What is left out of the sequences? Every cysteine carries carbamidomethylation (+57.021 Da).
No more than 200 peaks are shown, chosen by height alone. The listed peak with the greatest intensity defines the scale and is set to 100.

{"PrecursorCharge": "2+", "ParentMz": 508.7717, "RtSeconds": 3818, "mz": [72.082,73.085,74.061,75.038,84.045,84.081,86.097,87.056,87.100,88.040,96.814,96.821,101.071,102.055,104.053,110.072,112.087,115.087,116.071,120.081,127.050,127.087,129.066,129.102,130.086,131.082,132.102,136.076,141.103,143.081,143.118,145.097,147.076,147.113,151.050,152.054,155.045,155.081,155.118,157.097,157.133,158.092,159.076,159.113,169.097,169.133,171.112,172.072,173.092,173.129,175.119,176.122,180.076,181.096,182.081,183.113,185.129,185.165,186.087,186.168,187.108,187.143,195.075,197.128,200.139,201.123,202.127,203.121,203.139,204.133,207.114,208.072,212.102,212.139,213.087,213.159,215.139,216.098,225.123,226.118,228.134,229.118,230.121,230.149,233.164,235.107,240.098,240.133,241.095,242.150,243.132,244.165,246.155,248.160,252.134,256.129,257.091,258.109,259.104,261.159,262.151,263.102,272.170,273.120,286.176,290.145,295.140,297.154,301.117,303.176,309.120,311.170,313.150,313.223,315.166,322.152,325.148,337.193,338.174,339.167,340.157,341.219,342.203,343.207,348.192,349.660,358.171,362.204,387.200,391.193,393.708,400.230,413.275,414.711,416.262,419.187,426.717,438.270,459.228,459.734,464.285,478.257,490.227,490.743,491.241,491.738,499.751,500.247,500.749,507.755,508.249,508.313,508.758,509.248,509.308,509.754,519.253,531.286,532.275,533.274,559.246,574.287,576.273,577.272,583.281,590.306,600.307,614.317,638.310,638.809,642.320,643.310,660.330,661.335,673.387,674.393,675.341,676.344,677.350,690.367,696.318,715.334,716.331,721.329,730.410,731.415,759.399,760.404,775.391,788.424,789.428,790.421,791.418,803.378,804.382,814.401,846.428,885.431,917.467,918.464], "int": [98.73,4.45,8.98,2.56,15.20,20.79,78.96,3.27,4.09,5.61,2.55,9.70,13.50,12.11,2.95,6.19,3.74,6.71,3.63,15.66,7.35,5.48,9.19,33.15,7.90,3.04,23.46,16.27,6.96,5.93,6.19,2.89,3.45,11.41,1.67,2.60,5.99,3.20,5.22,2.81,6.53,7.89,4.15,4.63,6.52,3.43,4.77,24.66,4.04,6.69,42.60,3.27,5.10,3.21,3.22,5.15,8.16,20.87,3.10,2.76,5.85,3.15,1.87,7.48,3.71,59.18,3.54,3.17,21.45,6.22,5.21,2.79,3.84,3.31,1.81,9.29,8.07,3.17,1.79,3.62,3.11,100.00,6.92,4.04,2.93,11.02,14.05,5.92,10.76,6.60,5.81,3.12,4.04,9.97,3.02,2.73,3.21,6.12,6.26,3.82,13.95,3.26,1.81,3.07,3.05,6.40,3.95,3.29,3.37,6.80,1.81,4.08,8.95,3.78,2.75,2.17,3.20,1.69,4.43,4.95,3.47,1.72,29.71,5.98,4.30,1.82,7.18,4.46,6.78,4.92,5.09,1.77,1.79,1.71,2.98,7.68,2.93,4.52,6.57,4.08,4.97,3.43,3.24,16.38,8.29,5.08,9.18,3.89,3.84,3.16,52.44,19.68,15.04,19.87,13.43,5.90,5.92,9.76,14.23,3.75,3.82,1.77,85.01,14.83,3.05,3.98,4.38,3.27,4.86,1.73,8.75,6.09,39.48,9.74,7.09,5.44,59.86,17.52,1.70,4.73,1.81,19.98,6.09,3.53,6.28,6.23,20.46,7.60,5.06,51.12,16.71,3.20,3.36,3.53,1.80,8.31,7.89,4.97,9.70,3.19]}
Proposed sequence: VELVGQESR, 99%
Modifications: none
Chemical formula: C42H73N13O16
Precursor error: -1.0 ppm
Intensity explained: 46%
Bonds covered: 8 of 8
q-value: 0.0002
Order taken from the database: none
Explained peaks:
y1	175.119
y2	262.151
y3	391.193
y4	519.253
y5	576.273
y6	675.341
y6^2+	338.174
y7	788.424
y8	917.467
b2	229.118
b3	342.203
y1-17	158.092
y5-17	559.246
a2	201.123
int(VG-28)	129.102
int(VG)	157.097
int(LV-28)	185.165
int(GQ)	186.087
int(LV)	213.159
int(EL-28)	215.139
int(EL-18)	225.123
int(QE-18)	240.098
int(EL)	243.132
int(QE)	258.109
imm. V	72.082
imm. E-18	84.045
imm. L/I	86.097
imm. Q	101.071
imm. E	102.055
imm. R-17	112.087
imm. V isotope	73.085
imm. L/I isotope	87.100
y1 isotope	176.122
int(LV-28) isotope	186.168
a2 isotope	202.127
b2 isotope	230.121
b3 isotope	343.207
y5 isotope	577.272
y6 isotope	676.344
y6 2nd isotope	677.350
y7 isotope	789.428
y8 isotope	918.464

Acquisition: Conditions of this sample: organism: Synechococcus; treatment: uninfected. Digestion enzyme: trypsin. Instrument used: Q Exactive. Fragmentation used: HCD.